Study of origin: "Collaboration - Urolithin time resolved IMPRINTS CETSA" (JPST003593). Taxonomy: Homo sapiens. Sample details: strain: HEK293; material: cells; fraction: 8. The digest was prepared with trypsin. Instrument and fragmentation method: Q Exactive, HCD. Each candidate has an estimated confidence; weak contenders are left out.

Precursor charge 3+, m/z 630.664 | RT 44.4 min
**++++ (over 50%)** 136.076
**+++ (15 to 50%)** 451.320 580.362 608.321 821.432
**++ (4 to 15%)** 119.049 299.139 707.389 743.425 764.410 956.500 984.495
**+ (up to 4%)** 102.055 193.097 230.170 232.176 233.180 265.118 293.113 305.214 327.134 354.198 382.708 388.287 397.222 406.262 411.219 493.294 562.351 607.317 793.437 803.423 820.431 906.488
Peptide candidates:
  (+304.21)-TSDVGGYYYEK(+304.21): 99%
Mods: a TMTpro tag on the N-terminus and a TMTpro tag on K11
Theoretical neutral mass: 1888.9704 Da
Explained intensity: 91%
Bond coverage: 10 of 10
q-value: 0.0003
From protein: Microtubule-associated protein 1B (MAP1B, P46821)
Location: 1898-1908
Taxon: Homo sapiens
Measured neutral mass: 1888.970 Da
Stretches of unproven order: none
Peak annotations:
ion	m/z
y1+	451.320
y2+	580.362
y3+	743.425
y4+	906.488
b1+	406.262
b2+	493.294
b3+	608.321
b4+	707.389
b5+	764.410
b6+	821.432
b7+	984.495
y2-H2O+	562.351
b6-H2O+	803.423
a6+	793.437
a7+	956.500
internal YE-CO	265.118
internal YE	293.113
internal YY-CO	299.139
internal YY	327.134
imm(E)	102.055
imm(Y)	136.076
tag ion	305.214